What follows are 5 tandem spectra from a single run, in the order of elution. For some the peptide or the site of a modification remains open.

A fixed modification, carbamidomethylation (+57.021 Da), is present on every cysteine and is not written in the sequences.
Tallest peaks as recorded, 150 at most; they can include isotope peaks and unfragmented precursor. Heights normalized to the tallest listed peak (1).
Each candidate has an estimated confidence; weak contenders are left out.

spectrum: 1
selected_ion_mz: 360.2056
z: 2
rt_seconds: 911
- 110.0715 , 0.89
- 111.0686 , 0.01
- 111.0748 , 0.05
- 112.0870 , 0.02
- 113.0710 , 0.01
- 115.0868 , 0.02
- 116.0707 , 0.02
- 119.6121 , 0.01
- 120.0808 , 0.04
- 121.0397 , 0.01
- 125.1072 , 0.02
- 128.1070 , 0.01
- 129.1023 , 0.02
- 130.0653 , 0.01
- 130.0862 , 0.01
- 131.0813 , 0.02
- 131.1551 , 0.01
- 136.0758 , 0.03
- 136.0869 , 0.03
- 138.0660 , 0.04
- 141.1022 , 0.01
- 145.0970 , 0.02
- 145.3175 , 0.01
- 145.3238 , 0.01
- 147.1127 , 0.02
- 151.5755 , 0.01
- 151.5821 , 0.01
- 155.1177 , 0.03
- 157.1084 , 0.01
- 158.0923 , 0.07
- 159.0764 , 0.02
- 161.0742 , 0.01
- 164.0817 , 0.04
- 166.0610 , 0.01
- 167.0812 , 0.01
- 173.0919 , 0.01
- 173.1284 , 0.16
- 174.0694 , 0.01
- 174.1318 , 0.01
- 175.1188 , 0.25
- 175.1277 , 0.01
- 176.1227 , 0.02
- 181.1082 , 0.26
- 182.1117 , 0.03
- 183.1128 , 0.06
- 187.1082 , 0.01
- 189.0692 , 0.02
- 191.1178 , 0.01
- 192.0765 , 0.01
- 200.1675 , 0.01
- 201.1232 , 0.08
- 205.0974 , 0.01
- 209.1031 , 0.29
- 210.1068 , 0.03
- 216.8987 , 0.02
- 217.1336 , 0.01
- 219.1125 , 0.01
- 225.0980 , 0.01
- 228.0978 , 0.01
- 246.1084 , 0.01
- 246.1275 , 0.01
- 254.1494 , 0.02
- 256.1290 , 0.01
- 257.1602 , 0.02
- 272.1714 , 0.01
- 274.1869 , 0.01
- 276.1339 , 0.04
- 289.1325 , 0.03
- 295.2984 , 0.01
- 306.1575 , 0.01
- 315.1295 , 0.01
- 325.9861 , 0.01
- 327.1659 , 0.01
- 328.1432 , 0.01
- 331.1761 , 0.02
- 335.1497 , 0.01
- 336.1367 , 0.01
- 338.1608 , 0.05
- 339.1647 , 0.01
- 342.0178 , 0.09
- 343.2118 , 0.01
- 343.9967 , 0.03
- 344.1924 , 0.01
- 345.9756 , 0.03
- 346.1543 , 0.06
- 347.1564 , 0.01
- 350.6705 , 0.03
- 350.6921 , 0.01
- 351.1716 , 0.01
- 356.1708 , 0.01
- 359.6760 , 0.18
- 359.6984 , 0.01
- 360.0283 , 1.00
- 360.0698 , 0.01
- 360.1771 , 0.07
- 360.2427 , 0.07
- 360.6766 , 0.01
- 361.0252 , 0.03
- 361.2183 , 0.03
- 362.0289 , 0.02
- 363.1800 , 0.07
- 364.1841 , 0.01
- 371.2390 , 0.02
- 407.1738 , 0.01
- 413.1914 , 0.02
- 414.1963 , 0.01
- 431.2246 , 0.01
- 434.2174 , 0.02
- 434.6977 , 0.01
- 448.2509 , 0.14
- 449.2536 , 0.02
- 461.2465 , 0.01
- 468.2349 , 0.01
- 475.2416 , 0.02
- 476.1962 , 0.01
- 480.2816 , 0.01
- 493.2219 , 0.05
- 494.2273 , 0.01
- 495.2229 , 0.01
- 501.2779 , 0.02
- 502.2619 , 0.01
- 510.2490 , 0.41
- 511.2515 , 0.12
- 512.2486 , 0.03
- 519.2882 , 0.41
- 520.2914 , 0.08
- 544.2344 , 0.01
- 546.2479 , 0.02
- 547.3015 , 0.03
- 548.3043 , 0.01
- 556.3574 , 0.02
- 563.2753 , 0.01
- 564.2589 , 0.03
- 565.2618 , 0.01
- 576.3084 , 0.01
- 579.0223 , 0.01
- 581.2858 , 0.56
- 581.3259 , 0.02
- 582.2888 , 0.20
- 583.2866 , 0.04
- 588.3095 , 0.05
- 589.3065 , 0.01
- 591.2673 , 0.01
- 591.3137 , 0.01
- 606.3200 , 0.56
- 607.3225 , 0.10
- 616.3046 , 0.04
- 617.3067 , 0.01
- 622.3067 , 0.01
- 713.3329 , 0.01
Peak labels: 175.1188 [y1 +R], 274.1869 [y2 +V], 448.2509 [y4 +SS], 519.2882 [y5 +A], 606.3200 [y6 +S], 201.1232 [b2 +LS], 157.1084 [y1-H2O], 158.0923 [y1-NH3], 257.1602 [y2-NH3], 343.2118 [y3-H2O], 344.1924 [y3-NH3], 431.2246 [y4-NH3], 501.2779 [y5-H2O], 502.2619 [y5-NH3], 588.3095 [y6-H2O], 183.1128 [b2-H2O], 254.1494 [b3-H2O], 173.1284 [a2], 228.0978 [SAS-H2O internal], 246.1084 [SAS internal], 112.0870 [R-NH3 immonium], 174.1318 [a2+i], 176.1227 [y1+i], 449.2536 [y4+i], 520.2914 [y5+i], 607.3225 [y6+i]
Candidates:
#1 LSASSVR (probable)

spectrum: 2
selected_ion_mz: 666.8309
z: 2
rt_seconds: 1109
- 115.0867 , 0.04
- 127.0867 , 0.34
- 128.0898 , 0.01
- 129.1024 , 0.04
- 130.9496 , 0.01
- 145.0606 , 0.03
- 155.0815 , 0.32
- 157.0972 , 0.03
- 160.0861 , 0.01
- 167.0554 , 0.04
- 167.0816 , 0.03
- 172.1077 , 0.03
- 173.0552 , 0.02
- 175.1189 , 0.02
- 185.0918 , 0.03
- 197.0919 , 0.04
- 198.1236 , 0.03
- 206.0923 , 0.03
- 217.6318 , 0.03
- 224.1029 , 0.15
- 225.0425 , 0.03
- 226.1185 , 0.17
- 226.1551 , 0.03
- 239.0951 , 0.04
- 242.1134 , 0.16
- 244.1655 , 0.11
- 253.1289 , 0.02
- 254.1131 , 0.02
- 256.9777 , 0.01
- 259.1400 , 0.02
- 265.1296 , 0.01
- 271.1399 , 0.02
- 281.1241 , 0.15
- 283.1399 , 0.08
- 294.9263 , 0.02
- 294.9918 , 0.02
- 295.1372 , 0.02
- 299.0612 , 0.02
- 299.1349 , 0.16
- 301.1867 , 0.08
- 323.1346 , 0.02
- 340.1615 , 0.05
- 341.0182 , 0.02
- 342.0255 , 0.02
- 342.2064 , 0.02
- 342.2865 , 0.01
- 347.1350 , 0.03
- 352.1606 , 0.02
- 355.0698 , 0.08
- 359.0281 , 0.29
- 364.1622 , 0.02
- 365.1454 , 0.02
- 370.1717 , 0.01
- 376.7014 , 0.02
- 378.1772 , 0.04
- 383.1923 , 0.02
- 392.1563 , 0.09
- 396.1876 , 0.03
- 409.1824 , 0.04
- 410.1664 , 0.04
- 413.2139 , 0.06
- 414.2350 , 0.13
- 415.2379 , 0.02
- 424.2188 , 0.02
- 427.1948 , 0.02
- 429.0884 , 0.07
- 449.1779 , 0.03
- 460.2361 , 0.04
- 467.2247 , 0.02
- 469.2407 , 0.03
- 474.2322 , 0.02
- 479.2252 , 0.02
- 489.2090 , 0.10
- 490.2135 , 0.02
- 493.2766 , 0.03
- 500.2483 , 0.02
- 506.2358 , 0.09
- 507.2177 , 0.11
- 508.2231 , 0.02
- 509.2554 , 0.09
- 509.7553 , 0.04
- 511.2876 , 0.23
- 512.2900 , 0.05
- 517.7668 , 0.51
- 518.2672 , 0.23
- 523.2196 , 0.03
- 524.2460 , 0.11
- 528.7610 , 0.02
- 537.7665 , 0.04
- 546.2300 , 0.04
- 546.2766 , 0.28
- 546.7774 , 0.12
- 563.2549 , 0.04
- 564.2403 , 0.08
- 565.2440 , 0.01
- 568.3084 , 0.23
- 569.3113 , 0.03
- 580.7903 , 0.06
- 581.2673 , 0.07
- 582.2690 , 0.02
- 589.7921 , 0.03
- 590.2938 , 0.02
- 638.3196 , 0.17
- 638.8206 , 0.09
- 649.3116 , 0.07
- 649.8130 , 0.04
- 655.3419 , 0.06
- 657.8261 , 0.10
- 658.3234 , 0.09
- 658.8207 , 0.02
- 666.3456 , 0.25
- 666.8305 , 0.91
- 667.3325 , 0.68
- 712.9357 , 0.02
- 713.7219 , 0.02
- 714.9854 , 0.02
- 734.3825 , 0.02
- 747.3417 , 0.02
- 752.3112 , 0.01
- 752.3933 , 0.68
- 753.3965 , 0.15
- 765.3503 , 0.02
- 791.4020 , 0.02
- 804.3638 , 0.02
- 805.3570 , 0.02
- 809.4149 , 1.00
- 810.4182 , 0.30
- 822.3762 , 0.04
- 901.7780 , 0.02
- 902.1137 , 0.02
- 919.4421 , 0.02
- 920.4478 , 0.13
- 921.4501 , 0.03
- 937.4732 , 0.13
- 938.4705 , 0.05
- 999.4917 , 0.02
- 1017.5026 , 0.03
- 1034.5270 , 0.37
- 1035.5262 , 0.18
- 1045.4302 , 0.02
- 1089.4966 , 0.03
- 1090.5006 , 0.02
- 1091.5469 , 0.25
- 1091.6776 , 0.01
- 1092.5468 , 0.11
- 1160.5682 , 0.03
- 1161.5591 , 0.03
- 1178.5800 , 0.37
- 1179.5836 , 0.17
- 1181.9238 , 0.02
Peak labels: -
Candidates: unassigned

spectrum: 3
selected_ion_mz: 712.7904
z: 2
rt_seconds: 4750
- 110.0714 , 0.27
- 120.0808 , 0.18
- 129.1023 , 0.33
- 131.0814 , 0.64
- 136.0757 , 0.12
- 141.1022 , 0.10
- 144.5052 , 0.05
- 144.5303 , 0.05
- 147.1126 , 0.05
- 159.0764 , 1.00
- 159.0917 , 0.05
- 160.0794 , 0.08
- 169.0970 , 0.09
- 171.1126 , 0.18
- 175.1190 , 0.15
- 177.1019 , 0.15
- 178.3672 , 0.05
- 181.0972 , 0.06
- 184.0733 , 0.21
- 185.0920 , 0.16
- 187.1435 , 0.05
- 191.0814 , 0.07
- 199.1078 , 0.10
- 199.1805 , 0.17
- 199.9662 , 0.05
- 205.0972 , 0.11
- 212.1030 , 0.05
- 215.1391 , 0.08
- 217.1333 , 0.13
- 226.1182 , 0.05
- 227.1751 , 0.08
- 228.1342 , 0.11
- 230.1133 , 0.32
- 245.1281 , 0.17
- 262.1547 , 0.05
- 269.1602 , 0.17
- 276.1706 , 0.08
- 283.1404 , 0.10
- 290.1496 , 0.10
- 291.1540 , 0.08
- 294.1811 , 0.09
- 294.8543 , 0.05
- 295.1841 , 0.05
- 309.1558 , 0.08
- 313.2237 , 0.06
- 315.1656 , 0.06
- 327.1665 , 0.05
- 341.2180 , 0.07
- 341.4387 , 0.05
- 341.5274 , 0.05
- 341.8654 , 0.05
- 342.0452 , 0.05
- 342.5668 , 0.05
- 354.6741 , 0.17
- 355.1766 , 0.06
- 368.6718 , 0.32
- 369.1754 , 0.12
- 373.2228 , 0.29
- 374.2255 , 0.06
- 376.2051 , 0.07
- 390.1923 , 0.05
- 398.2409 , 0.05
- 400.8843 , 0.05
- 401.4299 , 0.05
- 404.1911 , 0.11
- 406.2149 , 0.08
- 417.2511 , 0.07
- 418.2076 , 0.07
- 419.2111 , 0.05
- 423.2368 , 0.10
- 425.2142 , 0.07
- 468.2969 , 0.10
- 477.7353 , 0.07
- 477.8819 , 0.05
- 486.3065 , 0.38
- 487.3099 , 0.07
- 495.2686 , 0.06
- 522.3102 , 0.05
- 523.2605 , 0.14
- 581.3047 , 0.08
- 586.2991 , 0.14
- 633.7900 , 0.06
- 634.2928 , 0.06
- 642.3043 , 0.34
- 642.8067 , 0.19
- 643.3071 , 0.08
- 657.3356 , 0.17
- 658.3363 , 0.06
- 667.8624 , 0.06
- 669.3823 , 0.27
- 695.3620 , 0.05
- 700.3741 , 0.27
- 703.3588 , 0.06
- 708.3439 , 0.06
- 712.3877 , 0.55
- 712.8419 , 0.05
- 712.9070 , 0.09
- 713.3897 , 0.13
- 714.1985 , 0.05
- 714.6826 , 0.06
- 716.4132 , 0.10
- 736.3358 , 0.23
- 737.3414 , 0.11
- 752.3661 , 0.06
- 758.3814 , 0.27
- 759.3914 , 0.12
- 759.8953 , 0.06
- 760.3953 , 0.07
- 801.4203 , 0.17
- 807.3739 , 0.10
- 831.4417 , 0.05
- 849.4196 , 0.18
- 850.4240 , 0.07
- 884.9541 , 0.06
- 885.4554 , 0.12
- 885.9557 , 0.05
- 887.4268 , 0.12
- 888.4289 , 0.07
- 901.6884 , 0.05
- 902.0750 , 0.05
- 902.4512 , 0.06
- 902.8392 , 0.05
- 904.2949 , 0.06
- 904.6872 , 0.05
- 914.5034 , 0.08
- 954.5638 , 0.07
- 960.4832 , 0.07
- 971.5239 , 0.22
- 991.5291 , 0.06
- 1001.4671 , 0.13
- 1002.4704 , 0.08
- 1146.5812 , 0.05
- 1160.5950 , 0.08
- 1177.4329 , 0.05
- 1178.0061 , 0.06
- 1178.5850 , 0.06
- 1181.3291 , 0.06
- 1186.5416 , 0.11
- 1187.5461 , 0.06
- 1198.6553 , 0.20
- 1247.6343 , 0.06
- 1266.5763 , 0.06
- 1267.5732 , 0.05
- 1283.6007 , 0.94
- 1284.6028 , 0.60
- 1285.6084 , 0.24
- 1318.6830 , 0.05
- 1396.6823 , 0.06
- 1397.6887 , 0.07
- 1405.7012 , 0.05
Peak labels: -
Candidates: unidentified

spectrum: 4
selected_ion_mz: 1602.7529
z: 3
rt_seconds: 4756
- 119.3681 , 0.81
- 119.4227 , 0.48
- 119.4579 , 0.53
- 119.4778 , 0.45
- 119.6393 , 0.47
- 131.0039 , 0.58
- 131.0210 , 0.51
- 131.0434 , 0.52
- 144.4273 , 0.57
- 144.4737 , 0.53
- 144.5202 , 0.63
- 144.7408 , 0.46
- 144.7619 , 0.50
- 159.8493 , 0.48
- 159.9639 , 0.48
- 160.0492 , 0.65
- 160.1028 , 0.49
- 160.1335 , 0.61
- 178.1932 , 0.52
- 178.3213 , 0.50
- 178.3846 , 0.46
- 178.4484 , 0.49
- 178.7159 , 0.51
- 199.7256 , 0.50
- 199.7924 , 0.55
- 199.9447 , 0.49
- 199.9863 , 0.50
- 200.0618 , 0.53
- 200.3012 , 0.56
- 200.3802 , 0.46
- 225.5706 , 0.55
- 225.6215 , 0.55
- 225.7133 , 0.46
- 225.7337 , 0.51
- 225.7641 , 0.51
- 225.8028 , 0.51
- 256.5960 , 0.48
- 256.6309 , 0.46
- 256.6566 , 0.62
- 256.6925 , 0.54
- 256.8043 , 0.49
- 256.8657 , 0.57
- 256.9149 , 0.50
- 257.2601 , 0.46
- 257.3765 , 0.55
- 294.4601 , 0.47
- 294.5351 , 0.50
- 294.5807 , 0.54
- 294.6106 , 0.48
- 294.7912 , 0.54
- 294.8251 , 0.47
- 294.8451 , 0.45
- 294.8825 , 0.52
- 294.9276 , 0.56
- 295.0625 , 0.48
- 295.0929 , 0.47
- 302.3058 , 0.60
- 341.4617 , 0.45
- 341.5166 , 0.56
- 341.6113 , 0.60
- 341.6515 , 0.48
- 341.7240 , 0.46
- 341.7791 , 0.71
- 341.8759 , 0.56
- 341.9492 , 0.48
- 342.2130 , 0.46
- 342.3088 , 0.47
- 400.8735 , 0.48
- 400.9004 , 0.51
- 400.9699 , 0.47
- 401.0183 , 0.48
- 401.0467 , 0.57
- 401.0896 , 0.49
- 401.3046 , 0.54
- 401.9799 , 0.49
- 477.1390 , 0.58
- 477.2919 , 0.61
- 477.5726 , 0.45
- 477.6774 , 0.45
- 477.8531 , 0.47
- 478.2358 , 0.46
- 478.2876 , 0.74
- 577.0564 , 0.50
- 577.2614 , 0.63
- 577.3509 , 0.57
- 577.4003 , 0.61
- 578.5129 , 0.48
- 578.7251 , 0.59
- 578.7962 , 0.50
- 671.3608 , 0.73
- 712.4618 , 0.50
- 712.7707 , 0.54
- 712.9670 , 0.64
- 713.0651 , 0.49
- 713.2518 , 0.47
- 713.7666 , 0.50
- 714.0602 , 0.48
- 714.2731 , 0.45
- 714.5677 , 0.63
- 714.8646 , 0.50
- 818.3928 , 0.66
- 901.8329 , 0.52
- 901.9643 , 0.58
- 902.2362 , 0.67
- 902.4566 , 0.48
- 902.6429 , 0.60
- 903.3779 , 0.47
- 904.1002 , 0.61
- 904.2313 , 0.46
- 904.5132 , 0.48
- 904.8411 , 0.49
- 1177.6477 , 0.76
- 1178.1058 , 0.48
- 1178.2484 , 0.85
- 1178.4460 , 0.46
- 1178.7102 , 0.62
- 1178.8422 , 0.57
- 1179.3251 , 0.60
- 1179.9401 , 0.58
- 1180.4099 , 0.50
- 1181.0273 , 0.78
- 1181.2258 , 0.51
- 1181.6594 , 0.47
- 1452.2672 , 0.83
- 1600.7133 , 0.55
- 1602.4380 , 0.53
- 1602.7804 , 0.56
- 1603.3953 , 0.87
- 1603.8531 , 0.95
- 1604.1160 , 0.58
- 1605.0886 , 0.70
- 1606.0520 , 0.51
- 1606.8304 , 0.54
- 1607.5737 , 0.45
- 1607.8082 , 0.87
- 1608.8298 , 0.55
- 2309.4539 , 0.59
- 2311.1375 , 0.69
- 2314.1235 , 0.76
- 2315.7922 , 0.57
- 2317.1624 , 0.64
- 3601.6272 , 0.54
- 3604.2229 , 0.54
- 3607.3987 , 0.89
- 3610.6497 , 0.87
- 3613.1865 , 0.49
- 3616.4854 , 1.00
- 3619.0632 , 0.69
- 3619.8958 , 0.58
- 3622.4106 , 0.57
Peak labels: -
Candidates: none found

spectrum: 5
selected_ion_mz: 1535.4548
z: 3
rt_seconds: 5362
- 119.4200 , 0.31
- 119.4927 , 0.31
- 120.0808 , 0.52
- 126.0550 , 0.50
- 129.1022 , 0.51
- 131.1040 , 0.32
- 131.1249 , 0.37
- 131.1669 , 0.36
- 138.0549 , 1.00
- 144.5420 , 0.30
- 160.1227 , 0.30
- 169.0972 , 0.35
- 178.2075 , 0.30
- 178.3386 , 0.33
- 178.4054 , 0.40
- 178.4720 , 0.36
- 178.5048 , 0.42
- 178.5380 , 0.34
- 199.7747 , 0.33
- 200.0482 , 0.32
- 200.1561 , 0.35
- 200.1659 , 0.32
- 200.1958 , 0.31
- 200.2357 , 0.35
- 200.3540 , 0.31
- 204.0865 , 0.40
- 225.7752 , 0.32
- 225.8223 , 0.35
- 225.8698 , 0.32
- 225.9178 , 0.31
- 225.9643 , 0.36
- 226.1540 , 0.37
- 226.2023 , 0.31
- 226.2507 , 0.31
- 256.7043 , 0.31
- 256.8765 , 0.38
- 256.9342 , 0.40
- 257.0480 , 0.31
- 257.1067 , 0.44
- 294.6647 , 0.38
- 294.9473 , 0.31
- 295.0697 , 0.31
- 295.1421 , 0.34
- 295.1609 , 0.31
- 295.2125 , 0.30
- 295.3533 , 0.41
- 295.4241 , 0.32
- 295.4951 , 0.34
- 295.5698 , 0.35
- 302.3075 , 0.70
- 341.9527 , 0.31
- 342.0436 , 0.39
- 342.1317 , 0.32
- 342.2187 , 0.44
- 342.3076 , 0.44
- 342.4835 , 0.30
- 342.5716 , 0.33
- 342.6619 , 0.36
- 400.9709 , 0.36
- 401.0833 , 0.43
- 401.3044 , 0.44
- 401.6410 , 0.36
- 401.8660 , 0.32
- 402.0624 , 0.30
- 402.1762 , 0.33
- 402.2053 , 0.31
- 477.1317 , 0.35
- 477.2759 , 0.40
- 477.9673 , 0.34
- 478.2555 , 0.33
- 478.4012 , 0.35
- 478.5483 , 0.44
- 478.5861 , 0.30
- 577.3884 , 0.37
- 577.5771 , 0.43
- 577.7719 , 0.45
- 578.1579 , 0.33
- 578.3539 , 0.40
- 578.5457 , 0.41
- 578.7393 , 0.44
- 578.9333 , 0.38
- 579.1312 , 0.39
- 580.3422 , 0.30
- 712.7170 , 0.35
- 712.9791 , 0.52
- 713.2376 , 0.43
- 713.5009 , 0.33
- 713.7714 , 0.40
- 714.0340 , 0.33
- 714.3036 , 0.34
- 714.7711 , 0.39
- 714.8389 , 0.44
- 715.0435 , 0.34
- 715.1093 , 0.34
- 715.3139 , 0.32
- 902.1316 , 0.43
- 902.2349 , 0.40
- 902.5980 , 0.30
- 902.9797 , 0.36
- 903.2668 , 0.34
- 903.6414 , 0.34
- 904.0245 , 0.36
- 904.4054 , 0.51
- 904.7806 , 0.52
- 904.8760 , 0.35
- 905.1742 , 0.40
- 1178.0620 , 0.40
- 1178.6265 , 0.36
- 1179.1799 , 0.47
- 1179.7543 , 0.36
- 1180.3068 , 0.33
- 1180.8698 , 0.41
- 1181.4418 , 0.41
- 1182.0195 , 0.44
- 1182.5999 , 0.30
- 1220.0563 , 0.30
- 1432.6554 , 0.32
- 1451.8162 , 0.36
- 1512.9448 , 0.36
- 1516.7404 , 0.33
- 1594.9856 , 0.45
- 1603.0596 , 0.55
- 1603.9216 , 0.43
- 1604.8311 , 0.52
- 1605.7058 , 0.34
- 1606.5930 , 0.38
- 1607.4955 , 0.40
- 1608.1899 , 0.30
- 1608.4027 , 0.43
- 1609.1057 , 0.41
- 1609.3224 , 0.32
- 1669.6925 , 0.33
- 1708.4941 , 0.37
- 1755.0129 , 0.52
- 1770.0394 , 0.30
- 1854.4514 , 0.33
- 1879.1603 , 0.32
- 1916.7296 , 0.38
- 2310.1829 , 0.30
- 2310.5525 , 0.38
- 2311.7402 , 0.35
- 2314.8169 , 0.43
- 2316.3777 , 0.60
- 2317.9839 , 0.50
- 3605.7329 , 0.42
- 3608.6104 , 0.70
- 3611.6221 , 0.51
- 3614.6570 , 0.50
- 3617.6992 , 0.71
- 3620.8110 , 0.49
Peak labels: -
Candidates: unidentified

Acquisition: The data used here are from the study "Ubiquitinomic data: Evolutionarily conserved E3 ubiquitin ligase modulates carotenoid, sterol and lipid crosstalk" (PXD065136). Sample: Phaffia rhodozyma. The proteins were cleaved with trypsin. Tandem mass spectra were obtained on Q Exactive HF-X by means of HCD fragmentation.